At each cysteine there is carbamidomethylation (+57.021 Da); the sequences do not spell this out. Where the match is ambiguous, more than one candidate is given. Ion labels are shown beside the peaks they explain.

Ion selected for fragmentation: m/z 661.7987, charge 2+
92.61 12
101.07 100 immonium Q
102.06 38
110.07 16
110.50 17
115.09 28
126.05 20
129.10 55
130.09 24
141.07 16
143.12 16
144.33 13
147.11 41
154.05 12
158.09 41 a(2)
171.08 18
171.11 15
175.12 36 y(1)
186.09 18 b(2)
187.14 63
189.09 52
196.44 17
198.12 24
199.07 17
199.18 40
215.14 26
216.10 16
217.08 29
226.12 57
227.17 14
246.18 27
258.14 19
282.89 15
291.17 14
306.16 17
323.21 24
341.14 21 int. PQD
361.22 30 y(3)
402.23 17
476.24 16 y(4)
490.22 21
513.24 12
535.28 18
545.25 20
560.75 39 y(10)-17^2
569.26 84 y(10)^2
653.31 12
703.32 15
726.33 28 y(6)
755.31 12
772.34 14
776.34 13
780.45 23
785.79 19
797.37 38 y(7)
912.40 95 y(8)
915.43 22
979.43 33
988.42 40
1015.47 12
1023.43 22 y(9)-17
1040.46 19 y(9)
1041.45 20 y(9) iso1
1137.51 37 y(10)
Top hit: NAPQDASYDSVR [fairly confident, 90%]
Mods: none
Molecular formula: C54H83N17O22
Theoretical neutral mass: 1321.5899 Da
Protein: GCN1 activator of EIF2AK4 (GCN1, A0A671VTA2)
Location: 1293-1304
Precursor neutral mass: 1321.583 Da

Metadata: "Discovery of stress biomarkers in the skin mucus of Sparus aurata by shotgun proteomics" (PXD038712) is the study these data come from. This one is from Sparus aurata. Gilthead seabream were exposed to mild and more intense levels of different stressors (overcrowding, repeated net-handling, hypoxia) in triplicate tanks, with four fish per tank sampled. Skin mucus proteomes were profiled by shotgun proteomics to find minimally invasive stress biomarkers and stress-related pathway changes. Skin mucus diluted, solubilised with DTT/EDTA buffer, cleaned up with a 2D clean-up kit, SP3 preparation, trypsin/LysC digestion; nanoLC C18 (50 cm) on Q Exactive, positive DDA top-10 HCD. Experimental condition: material: skin mucus; treatment: repeated net-handling. Proteins were digested with trypsin. Instrument | Q Exactive.